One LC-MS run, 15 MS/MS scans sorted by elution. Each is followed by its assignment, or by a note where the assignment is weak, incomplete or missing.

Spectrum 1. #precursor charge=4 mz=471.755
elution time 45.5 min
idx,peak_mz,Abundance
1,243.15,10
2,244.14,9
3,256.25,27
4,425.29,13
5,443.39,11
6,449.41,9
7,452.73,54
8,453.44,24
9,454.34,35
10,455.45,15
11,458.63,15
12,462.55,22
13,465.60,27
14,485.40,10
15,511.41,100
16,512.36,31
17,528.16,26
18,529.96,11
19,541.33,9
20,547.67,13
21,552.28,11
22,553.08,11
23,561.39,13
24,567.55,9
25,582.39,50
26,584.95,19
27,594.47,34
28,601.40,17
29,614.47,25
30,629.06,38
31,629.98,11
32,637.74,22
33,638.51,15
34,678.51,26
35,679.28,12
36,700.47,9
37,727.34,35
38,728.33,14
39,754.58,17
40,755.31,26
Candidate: LHINHN[Deamidated]NLTESVGPLPK [0.20] / LHIN[Deamidated]HNNLTESVGPLPK [0.20] / LHINHNN[Deamidated]LTESVGPLPK [0.20]
The doubt is over which residue is modified.
Fragment annotation (first sequence): y5 511.41; b11-H2O²⁺ 629.06; y4 454.34; b10²⁺ 594.47; y5+i 512.36; b12-H2O²⁺ 678.51; b11²⁺ 637.74; b9²⁺ 529.96

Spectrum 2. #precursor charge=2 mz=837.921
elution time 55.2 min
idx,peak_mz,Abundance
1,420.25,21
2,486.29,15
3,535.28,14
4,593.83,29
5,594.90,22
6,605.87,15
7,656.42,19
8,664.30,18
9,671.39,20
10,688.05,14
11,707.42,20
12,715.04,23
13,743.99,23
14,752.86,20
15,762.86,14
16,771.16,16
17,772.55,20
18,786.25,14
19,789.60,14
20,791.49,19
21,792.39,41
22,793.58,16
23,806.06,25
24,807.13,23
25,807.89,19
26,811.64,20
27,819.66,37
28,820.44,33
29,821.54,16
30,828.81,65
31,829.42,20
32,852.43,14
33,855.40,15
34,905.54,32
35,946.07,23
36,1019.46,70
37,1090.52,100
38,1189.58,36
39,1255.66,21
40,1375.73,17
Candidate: GLEWVANIKQ[Deamidated]DGSEK [0.95]
Cleavages seen: 10 of 14
Fragment annotation: y10 1090.52; y9 1019.46; precursor-H2O²⁺ 828.81; y7 792.39; y11 1189.58; y8 905.54; y13-H2O²⁺ 743.99; y4 420.25; b11 1255.66; y13²⁺ 752.86; b6 656.42; y6 664.30; y12 1375.73; y7+i 793.58; b4 486.29; y5 535.28

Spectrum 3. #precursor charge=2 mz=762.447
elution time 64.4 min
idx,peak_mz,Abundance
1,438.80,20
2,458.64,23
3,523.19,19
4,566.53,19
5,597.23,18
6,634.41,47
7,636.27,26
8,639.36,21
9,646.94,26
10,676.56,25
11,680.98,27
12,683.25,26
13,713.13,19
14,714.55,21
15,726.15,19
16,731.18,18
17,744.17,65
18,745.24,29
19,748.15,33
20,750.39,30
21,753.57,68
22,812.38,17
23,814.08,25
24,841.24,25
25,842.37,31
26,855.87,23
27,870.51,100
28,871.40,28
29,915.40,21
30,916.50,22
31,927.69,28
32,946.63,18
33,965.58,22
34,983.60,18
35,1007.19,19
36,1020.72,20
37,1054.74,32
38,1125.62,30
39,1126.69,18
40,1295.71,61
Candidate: VVTVAALGTN[Deamidated]ISIHK [0.90]
Cleavages seen: 7 of 14
Fragment annotation: y8 870.51; precursor-H2O²⁺ 753.57; y10 1054.74; y11 1125.62; y8+i 871.40; b10 927.69; y9-H2O 965.58; y14²⁺ 713.13; y11+i 1126.69; y9 983.60; y5 597.23; b9 812.38

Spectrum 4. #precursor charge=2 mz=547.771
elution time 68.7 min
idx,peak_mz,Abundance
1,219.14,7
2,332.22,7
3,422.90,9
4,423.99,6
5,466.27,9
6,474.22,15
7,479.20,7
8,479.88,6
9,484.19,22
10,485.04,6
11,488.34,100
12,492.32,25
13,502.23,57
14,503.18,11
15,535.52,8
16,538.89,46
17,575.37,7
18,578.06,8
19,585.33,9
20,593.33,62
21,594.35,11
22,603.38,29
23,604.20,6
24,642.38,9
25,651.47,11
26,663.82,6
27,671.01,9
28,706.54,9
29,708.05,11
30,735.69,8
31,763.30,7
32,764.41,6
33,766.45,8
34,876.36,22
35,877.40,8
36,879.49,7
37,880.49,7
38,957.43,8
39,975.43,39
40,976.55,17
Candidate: ESATITC[Carbamidomethyl]LVT [0.99]
Cleavages seen: 6 of 9
Fragment annotation: y5 593.33; b5 502.23; precursor-H2O²⁺ 538.89; b9 975.43; b6 603.38; y4 492.32; b8 876.36; b5-H2O 484.19; b9+i 976.55; y4-H2O or a5 474.22; y5+i 594.35; b5+i 503.18; b6-H2O 585.33; y6 706.54; b8+i 877.40; b9-H2O 957.43; y2 219.14; b7 763.30; y3 332.22; b5-H2O+i 485.04; b6+i 604.20

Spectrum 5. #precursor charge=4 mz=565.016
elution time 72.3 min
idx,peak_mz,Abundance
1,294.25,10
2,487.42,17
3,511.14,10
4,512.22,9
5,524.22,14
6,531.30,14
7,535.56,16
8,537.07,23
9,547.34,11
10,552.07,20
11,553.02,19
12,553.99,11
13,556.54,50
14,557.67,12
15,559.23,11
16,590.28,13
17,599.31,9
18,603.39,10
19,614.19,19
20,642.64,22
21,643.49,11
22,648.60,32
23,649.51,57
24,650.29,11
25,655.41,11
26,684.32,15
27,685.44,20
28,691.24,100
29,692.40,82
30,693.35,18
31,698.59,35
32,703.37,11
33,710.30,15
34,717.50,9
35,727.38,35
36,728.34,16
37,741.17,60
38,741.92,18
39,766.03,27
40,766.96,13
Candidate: WQQGNIFSCSVMHEALHNR [0.85]
Cleavages seen: 2 of 18
Fragment annotation: b12²⁺ or y18³⁺ 691.24; b6 727.38; y17³⁺ or y11²⁺ 648.60; y13²⁺ 766.03; b5 614.19; b6+i 728.34; b6-NH3 710.30

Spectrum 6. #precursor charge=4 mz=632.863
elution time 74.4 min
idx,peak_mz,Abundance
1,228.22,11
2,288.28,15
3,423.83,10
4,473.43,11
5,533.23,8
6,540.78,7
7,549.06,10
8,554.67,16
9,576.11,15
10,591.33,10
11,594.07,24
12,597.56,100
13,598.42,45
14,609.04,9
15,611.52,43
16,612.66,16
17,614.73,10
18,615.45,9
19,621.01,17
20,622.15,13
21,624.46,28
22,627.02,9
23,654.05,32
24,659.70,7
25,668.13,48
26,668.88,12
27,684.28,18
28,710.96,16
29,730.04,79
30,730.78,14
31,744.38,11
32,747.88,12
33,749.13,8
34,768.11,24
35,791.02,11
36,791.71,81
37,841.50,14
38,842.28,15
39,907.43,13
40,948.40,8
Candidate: GVALHRPDVYLLPPAREQLNLR at M+1 [0.85]
Cleavages seen: 9 of 21
Fragment annotation: y10²⁺ 597.56; y18³⁺ 730.04; b12²⁺ 668.13; b11²⁺ 611.52; y11²⁺ 654.05; y17³⁺ 684.28; y2 288.28; y14²⁺ 841.50; b3 228.22; b9²⁺ 473.43; b8²⁺ 423.83; y9²⁺ 549.06; b12-NH3²⁺ 659.70

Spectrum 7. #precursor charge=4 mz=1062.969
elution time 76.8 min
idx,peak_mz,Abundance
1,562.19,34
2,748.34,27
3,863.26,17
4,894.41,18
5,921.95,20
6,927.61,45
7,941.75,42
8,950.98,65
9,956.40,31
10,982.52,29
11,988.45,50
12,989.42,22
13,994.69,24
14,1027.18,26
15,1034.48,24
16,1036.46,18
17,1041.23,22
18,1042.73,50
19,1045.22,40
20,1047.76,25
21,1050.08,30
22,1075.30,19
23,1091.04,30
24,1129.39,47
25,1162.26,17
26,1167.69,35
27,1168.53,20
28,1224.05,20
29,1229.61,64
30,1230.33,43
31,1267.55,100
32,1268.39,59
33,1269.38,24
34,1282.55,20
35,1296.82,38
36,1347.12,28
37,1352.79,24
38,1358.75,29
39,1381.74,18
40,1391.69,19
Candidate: EEN[Deamidated]GAVKTHTNISESHPNATFSAVGEASIC[Carbamidomethyl]EDDDWSGER at M+1 [0.30] / EENGAVKTHTNISESHPNATFSAVGEASIC[Carbamidomethyl]EDDDWSGER at M+2 [0.20] / EENGAVKTHTN[Deamidated]ISESHPNATFSAVGEASIC[Carbamidomethyl]EDDDWSGER at M+1 [0.05] / EENGAVKTHTNISESHPN[Deamidated]ATFSAVGEASIC[Carbamidomethyl]EDDDWSGER at M+1 [0.05]
The extra dalton could be deamidation or an isotope peak.
Fragment annotation (first sequence): b27³⁺ 927.61; b36³⁺ 1296.82; y26³⁺ or b28³⁺ 956.40; b38³⁺ 1358.75; b30³⁺ 1047.76; b27-H2O²⁺ or y11 1381.74; y15²⁺ 863.26

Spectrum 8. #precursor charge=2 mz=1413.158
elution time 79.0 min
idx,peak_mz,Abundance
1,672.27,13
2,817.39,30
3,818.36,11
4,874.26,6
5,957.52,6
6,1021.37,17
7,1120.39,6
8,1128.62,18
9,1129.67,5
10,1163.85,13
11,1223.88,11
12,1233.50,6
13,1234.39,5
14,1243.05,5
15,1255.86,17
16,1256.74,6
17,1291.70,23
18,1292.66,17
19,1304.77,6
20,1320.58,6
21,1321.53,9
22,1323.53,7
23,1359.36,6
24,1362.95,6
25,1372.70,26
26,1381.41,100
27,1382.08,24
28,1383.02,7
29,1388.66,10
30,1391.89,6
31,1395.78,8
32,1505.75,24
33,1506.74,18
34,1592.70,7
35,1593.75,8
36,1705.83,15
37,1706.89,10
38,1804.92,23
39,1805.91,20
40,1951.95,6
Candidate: TVDKSTGKPTLYN[Deamidated]VSLVM[Oxidation]SDTAGTC[Carbamidomethyl]Y [0.70]
Fragment annotation: b8 817.39; b14 1505.75; b12 1291.70; b17 1804.92; b17+i 1805.91; b11 1128.62; b14+i 1506.74; y23²⁺ 1255.86; y9 1021.37; b12+i 1292.66; b16 1705.83; y6 or b7-NH3 672.27; b8+i 818.36; b16+i 1706.89; b13-H2O 1388.66; b15+i 1593.75; b15 1592.70; y12 1320.58; y25²⁺ 1362.95; y8 874.26; b18 1951.95; y11 1233.50; y10 1120.39; b11+i 1129.67; y11+i 1234.39

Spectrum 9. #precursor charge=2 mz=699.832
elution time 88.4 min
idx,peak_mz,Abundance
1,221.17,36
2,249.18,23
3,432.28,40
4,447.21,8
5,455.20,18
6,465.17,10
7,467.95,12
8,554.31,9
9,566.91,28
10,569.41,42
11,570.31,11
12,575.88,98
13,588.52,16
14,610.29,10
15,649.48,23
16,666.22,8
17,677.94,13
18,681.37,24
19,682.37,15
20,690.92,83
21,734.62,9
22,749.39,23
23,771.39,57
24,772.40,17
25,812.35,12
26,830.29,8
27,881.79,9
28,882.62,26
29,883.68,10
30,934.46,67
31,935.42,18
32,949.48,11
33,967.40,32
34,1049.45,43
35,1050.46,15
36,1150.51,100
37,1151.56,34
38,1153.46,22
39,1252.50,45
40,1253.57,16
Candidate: TFTDYAMHWVK [0.99]
Cleavages seen: 9 of 10
Fragment annotation: y9 1150.51; y9²⁺ 575.88; precursor-H2O²⁺ 690.92; y7 934.46; y6 771.39; b10 1252.50; y8 1049.45; y4 569.41; y3 432.28; a2 221.17; y9+i 1151.56; b8 967.40; y9-H2O²⁺ 566.91; b6-H2O 681.37; y10²⁺ 649.48; b2 249.18; b9 1153.46; y7+i 935.42; y6+i 772.40; b10+i 1253.57; y8+i 1050.46; b7-H2O 812.35; y7²⁺ 467.95; y4+i 570.31; b8-H2O 949.48; b5-H2O 610.29; b4 465.17; b4-H2O 447.21; b7 830.29

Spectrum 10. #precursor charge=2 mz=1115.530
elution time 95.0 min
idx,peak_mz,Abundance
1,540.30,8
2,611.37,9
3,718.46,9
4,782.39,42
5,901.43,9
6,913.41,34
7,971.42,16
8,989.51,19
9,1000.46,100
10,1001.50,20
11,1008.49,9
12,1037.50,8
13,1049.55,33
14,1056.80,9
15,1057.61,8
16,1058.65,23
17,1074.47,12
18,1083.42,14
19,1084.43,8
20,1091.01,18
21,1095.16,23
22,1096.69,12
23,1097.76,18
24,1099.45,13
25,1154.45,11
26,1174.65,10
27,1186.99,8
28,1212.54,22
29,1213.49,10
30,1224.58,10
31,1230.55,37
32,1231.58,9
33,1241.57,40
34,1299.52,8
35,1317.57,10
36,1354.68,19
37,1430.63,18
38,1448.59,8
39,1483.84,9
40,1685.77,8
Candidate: TLN[Deamidated]QSSDELQLSMGNAM[Oxidation]FVK [0.60] / TLNQ[Deamidated]SSDELQLSMGNAM[Oxidation]FVK [0.35]
The doubt is over which residue is modified.
Fragment annotation (first sequence): y9 1000.46; y7 782.39; y11 1241.57; b11 1230.55; y8 913.41; b11-H2O 1212.54; y9+i 1001.50; b9 989.51; y12 1354.68; b13-H2O 1430.63; b9-H2O 971.42; b10-H2O 1099.45; b11-H2O+i 1213.49; y11-NH3 1224.58; b12 1317.57; b11+i 1231.58; y13 1483.84; y18²⁺ 1008.49; y5 611.37; b13 1448.59; y4 540.30; b12-H2O 1299.52; y15 1685.77

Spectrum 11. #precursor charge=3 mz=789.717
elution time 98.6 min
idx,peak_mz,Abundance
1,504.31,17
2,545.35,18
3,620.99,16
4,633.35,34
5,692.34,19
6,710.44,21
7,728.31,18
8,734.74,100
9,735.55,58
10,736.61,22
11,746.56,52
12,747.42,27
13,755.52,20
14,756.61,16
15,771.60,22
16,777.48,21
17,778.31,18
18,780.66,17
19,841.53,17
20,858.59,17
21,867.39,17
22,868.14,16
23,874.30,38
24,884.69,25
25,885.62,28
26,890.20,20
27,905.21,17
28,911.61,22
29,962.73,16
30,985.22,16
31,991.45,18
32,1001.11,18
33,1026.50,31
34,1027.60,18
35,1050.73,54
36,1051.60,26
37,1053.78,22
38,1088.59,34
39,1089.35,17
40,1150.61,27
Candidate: AALAAFNAQN[Deamidated]N[Deamidated]GSNFQLEEISR [0.25] / AALAAFNAQNN[Deamidated]GSNFQLEEISR at M+1 [0.20] / AALAAFNAQNN[Deamidated]GSN[Deamidated]FQLEEISR [0.15] / AALAAFN[Deamidated]AQNN[Deamidated]GSNFQLEEISR [0.05]
Fragment annotation (first sequence): y6 746.56; y7 874.30; b11 1088.59; y5 633.35; b20²⁺ 1053.78; y13²⁺ 755.52; b6 545.35; b9-NH3 841.53; b9 858.59; y4 504.31; b17²⁺ 868.14

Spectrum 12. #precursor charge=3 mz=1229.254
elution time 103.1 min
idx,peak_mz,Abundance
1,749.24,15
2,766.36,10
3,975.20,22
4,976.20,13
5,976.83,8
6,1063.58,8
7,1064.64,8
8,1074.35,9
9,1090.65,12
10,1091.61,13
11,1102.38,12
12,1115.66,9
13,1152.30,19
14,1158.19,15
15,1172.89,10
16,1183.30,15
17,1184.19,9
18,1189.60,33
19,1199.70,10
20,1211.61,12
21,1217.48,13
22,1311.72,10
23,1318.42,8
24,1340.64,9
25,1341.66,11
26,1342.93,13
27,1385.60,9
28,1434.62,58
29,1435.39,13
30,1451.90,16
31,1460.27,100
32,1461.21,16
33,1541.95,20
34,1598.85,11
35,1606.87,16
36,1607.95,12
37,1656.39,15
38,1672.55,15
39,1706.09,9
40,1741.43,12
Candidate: NVQFNYPHTSVTDVTQNNFHN[Deamidated]YFGGSEIVVAGK at M+1 [0.80]
Fragment annotation: y27²⁺ 1460.27; y28²⁺ 1541.95; b28²⁺ 1606.87; y30²⁺ 1672.55; b6-NH3 749.24; b29²⁺ 1656.39; y31³⁺ 1158.19; y20²⁺ 1091.61; b31²⁺ 1741.43; y29²⁺ 1598.85; y13 1341.66; y22²⁺ 1199.70; b20²⁺ 1172.89; b6 766.36; b22²⁺ 1311.72; b23²⁺ 1385.60; b30²⁺ 1706.09; y11 1063.58

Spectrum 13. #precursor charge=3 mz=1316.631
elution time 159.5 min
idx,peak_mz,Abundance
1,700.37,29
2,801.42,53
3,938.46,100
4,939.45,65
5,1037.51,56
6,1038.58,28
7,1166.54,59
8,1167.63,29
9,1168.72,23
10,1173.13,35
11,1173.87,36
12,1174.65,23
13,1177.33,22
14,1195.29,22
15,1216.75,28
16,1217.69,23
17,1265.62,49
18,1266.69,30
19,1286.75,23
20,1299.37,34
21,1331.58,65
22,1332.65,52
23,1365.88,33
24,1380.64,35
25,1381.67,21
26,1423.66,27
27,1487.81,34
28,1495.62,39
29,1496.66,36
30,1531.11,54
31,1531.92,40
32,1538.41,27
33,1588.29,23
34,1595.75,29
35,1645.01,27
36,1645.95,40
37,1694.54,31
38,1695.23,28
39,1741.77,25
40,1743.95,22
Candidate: VTC[Carbamidomethyl]VVVDISKDDPEVQ[Deamidated]FSWFVDDVEVHTAQTQPR at M+1 [0.75] / VTC[Carbamidomethyl]VVVDISKDDPEVQFSWFVDDVEVHTAQ[Deamidated]TQPR at M+1 [0.10]
Fragment annotation (first sequence): y8 938.46; y8+i 939.45; b12 1331.58; y10 1166.54; y9 1037.51; y26²⁺ 1531.11; y7 801.42; b12+i 1332.65; y11 1265.62; y13 1495.62; y13+i 1496.66; y12 1380.64; y25²⁺ 1487.81; y23²⁺ 1365.88; y29²⁺ 1694.54; y11+i 1266.69; y6 700.37; y10+i 1167.63; y9+i 1038.58; y28²⁺ 1645.01; y24²⁺ 1423.66; y15 1741.77; y20²⁺ 1195.29; b20²⁺ or b31-H2O³⁺ 1177.33; y12+i 1381.67

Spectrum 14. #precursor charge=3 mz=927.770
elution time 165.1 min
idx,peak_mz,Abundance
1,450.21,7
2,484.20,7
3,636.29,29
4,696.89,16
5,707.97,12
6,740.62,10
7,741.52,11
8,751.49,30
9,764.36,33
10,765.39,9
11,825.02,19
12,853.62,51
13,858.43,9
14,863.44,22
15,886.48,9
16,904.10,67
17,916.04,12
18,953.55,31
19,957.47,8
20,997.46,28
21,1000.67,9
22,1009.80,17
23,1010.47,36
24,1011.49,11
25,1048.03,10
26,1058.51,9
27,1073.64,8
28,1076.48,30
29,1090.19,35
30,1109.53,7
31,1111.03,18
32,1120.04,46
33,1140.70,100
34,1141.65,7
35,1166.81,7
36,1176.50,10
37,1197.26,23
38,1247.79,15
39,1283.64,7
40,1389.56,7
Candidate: ESATITC[Carbamidomethyl]LVTGFSPADVFVQWM[Oxidation]QR with a sodium ion in place of a proton (+21.982 Da); the site is not settled [0.90]
Fragment annotation: y19²⁺ 1140.70; y15²⁺ 904.10; y14²⁺ 853.62; y7 1010.47; y18²⁺ 1090.19; y5 764.36; y16²⁺ 953.55; b10 1076.48; y12²⁺ 751.49; y4 636.29; y20²⁺ 1197.26; y6 863.44; y13²⁺ 825.02; b19²⁺ or y17²⁺ 1009.80; y21²⁺ 1247.79; y11²⁺ 707.97; y7+i 1011.49; y5+i 765.39; b8-H2O 858.43; b17²⁺ 886.48; b10-H2O 1058.51; b19-H2O²⁺ 1000.67; b20²⁺ 1073.64; b9-H2O 957.47; b21²⁺ 1166.81; y8 1109.53; y3 450.21; b5-H2O 484.20

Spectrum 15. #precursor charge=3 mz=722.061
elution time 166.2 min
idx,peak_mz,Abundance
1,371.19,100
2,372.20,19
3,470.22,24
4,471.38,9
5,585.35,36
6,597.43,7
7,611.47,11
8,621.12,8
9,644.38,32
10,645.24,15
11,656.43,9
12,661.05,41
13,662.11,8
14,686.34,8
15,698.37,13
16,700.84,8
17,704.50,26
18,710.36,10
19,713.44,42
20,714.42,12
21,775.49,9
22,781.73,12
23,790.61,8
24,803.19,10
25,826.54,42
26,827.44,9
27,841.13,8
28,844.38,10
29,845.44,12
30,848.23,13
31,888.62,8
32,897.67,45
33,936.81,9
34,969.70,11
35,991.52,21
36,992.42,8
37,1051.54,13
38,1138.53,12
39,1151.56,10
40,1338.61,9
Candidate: VSN[Deamidated]QTLSLFFTVLQDVPVR [0.55] / VSNQ[Deamidated]TLSLFFTVLQDVPVR [0.35]
The doubt is over which residue is modified.
Fragment annotation (first sequence): y3 371.19; b16²⁺ 897.67; y6 713.44; y7 826.54; y11²⁺ 661.05; y5 585.35; b6 644.38; y4 470.22; b9 991.52; y3+i 372.20; b6+i 645.24; b15²⁺ 848.23; b10 1138.53; y6+i 714.42; b11-H2O²⁺ 611.47; b8 844.38; b12 1338.61; y4+i 471.38; b9+i 992.42; b14²⁺ 790.61; b16-H2O²⁺ 888.62

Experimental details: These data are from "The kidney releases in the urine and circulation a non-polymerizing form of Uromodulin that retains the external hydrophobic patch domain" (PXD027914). Organism(s): Homo sapiens. Sample conditions: method: Orbitrap Fusion Lumos, trypsin digest, CID. Proteolysis: trypsin. Fragmentation: CID. Fragment masses are of low resolution, good to about 0.5 m/z.